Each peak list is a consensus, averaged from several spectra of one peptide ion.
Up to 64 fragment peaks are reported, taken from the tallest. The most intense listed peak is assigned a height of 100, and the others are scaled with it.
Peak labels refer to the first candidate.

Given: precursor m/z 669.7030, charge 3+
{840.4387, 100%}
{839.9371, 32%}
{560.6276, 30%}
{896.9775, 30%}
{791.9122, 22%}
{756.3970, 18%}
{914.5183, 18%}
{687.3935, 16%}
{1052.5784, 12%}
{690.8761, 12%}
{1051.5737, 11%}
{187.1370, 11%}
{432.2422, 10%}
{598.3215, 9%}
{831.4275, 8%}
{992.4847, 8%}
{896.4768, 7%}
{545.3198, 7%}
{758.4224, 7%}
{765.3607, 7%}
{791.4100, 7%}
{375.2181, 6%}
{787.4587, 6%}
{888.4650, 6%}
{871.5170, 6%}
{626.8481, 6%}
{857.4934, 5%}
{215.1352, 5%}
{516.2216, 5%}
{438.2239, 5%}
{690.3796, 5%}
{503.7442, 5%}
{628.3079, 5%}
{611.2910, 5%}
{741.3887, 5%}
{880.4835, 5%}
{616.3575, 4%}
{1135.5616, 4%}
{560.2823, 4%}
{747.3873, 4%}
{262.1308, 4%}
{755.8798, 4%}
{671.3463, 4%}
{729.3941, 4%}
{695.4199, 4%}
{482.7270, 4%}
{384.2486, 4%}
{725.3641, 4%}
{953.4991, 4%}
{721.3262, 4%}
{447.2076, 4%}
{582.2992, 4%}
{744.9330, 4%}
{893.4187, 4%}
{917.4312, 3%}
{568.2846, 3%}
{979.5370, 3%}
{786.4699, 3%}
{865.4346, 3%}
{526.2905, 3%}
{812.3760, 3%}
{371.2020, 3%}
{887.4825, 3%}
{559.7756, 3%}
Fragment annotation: 187.1370 a2, 215.1352 b2, 262.1308 y2, 375.2181 y3, 432.2422 y4, 526.2905 y11++, 545.3198 y5, 560.6276 y17+++, 598.3215 y18+++, 611.2910 b12++, 616.3575 y6, 687.3935 y7, 690.8761 y14++, 747.3873 y15-H2O++, 756.3970 b7, 786.4699 y8, 791.9122 y16++, 831.4275 y17-H2O++, 840.4387 y17++, 857.4934 y9, 888.4650 y18-NH3++, 896.9775 y18++, 914.5183 y10, 953.4991 y19++, 1051.5737 y11, 1052.5784 y11 M+1
Hits: {"TLLPAMQ[+0.9840]SLHGAVAALGLDK": "almost certain"}
Chemical formula: C89H151N23O27S
Theoretical neutral mass: 2006.0870 Da
Intensity explained: 65%
Order not fixed by the main ion series: A5-M6, S8-L9, D19-K20

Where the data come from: Organism: Zea mays. The spectra were recorded with CID fragmentation.